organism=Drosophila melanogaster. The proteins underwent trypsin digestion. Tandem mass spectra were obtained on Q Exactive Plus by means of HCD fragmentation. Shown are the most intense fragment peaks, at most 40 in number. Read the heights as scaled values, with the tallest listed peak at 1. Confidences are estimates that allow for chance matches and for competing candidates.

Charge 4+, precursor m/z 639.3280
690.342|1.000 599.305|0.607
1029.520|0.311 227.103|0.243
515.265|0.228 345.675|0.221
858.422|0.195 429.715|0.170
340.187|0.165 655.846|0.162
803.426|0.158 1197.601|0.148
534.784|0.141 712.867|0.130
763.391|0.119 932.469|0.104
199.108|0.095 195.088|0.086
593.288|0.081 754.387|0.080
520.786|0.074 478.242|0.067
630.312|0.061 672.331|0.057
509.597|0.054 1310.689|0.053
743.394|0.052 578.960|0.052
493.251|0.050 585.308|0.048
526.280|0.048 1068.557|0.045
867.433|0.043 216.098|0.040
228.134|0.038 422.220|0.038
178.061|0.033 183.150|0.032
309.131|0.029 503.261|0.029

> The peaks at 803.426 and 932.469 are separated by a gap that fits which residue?
gap=129.043; residue=glutamate (E); residue mass=129.043

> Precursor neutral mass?
It comes to 2553.283 Da, via (m/z − 1.00728) × 4.

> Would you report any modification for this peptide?
No modifications to list.

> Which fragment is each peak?
593.288  y6
690.342  y7 +P
345.675  y7++
803.426  y8 +L
932.469  y9 +E
1029.520  y10 +P
515.265  y10++
195.088  b2 +GH
309.131  b3 +N
493.251  b5 +IA
630.312  b6 +H
743.394  b7 +L
858.422  b8 +D
429.715  b8++
478.242  b9++ +P
1068.557  b10 +L
534.784  b10++
1197.601  b11 +E
599.305  b11++
1310.689  b12 +I
655.846  b12++
712.867  b13++ +N
763.391  b14++ +T
672.331  y7-H2O
754.387  b14-H2O++
867.433  b16-H2O++
199.108  int(TP)
216.098  int(NT)
227.103  int(PE)
228.134  int(NI)
340.187  int(PLE)

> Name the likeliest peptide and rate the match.
GHNIAHLDPLEINTPELPGNSSTK (99%)

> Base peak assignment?
m/z 690.342, ion y7, the last 7 residues (PGNSSTK), charge 1+.

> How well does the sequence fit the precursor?
A theoretical m/z of 639.3279 puts the error at +0.2 ppm.

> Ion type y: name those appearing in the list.
y6, y7, y8, y9 and y10.